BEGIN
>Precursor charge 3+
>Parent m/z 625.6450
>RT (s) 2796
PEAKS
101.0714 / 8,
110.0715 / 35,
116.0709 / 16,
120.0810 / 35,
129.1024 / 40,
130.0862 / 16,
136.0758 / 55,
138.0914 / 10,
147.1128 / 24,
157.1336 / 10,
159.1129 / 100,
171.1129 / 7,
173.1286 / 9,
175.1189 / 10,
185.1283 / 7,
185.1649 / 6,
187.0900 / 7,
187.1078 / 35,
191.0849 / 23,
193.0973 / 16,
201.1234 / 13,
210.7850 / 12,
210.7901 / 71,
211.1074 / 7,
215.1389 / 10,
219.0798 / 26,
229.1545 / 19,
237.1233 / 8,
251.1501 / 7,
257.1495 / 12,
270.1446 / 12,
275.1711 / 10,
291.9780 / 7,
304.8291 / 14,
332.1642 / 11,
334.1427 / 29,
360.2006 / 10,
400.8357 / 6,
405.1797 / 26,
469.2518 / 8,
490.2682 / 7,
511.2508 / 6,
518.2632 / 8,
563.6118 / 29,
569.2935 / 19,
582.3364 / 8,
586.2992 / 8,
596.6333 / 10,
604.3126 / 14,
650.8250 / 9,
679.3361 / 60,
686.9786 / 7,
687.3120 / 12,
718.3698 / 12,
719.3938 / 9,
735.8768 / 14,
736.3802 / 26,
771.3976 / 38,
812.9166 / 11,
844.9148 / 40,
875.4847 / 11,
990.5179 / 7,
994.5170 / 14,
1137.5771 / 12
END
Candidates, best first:
#1 SVM(+15.99)ALGYFDGVHLGHQK - 0.99
Calculated mass: 1873.9145 Da
Error: -0.7 ppm
Intensity explained: 72%
Bond coverage: 14 of 16
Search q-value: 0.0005
Protein's organism: Bacillus subtilis
Measured neutral mass: 1873.913 Da
What each peak is: a(2) (159.11), y(12)^2 (679.34), imm(Y) (136.08), y(1)-18 (129.10), y(15)^2 (844.91), y(14)^2 (771.40), imm(H) (110.07), imm(F) (120.08), b(2) (187.11), b(3) (334.14), y(15)^3 (563.61), b(4) (405.18), M(+15.99)A internal (219.08), y(1) (147.11), M(+15.99)A-28 internal (191.08), y(10)^2 (569.29), y(1)-17 (130.09), y(13)^2 (735.88), prec-64^3 (604.31), y(10) (1137.58), b(3)-64 (270.14), y(15)-64^2 (812.92), M(+15.99)AL internal (332.16), y(8) (875.48), y(2)^2 (138.09), y(2) (275.17), y(6)^2 (360.20), AL-28 internal (157.13), y(16)^3 (596.63), y(6) (719.39), y(11)^2 (650.83), b(5) (518.26), y(4) (469.25), y(5) (582.34), imm(Q) (101.07), HL internal (251.15), LG internal (171.11), a(5) (490.27), y(9) (990.52), AL internal (185.13)

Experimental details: Sample source (organism): Bacillus subtilis subsp. subtilis str. 168. Recorded for this sample: strain: 168; material: cell debris (insoluble fraction); treatment: in-cell crosslinking with DSSO; fraction: SCX 14. Peptides were produced with trypsin as the protease. Tandem mass spectra were obtained on Q Exactive HF.